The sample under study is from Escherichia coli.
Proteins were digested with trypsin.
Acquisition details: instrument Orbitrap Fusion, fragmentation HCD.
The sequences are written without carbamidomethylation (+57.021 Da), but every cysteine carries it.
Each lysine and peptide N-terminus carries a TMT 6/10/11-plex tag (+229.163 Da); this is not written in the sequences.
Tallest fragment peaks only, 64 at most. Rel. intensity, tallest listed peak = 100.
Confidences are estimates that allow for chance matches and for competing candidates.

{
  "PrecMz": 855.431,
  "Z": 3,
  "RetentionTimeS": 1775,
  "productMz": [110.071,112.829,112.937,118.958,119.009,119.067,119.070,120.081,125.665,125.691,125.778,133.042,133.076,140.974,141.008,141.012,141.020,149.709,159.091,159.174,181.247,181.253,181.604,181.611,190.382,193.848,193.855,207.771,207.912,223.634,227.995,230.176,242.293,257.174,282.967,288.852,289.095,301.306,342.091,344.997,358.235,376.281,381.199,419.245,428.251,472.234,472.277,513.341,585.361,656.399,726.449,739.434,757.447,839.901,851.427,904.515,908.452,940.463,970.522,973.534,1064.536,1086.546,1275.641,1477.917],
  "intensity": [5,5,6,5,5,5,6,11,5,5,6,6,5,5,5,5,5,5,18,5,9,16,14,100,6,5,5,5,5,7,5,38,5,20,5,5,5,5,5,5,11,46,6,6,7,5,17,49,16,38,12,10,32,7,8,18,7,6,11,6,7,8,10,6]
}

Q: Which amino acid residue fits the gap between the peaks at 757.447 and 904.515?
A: Spacing 147.068 -> phenylalanine (F), residue mass 147.068.

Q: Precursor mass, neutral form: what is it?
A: 2563.271 Da; that is (m/z − 1.00728) times 3.

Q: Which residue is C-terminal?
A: Lysine, symbol K.

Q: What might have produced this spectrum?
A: QNLATFCQTWDDENVHK
Probability correct: 99%

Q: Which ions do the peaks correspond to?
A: 110.071 is imm. H | 120.081 is imm. F | 133.042 is imm. C(cam) | 159.091 is imm. W | 257.174 is y2^2 | 358.235 is b1 | 376.281 is y1 | 419.245 is y5-H2O^2 | 428.251 is y5^2 | 472.277 is b2 | 513.341 is y2 | 585.361 is b3 | 656.399 is b4 | 726.449 is y4 | 739.434 is b5-H2O | 757.447 is b5 | 904.515 is b6 | 970.522 is y6 | 1064.536 is b7 | 1275.641 is b9-H2O

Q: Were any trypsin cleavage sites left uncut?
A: None were missed.

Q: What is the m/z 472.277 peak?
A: The ion b2 gives the peak at m/z 472.277; it corresponds to the first 2 residues (QN), charge 1+.

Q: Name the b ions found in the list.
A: b1, b2, b3, b4, b5, b6 and b7.